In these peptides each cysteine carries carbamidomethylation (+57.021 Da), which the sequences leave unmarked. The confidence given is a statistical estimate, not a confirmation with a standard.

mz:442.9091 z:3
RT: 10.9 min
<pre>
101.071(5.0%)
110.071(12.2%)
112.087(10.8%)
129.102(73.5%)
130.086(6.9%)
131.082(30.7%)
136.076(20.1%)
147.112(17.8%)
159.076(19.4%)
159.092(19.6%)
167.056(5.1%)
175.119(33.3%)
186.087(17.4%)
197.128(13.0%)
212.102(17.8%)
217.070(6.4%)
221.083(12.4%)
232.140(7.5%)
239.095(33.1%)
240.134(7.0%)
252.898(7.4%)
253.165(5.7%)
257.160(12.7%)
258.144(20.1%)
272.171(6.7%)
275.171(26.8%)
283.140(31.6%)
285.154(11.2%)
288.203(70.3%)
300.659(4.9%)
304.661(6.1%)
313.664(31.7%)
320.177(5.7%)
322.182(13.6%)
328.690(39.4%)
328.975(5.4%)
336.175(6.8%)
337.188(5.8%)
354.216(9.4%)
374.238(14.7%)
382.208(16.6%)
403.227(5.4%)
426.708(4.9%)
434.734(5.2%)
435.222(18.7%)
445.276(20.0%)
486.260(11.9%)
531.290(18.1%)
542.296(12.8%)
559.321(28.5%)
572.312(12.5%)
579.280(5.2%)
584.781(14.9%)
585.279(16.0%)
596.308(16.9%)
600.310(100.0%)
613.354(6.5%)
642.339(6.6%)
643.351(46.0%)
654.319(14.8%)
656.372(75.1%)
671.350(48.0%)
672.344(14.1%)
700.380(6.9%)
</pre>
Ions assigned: 147.112 y1 | 275.171 y2 | 374.238 y3 | 445.276 y4 | 559.321 y5 | 656.372 y6 | 328.690 y6^2 | 486.260 b4 | 600.310 b5 | 300.659 b5^2 | 671.350 b6 | 336.175 b6^2 | 129.102 y1-18 | 130.086 y1-17 | 257.160 y2-18 | 258.144 y2-17 | 542.296 y5-17 | 320.177 y6-17^2 | 253.165 b2-17 | 382.208 b3-17 | 654.319 b6-17 | 572.312 a5 | 643.351 a6 | 283.140 internal NAP | 285.154 internal NAV | 101.071 Q immonium | 112.087 R-17 immonium
Sequence: LRESNAPNAVQK
Est. probability: 99%
Modified residues: none
Molecular formula: C55H95N19O19
Precursor error: +0.2 ppm
Backbone bonds with an ion: 8 of 11
Protein match: DUF4245 domain-containing protein (FRAAL6146, Q0RCQ5)
Position in protein: 98-109
Species: Frankia alni
Observed mass: 1325.705 Da
Order not fixed by the main ion series: L1-S4

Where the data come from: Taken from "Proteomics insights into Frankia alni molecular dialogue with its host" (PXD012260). Sample: Frankia alni ACN14a. Recorded for this sample: strain: ACN14a. Digest: trypsin. The measurements were made on Q Exactive.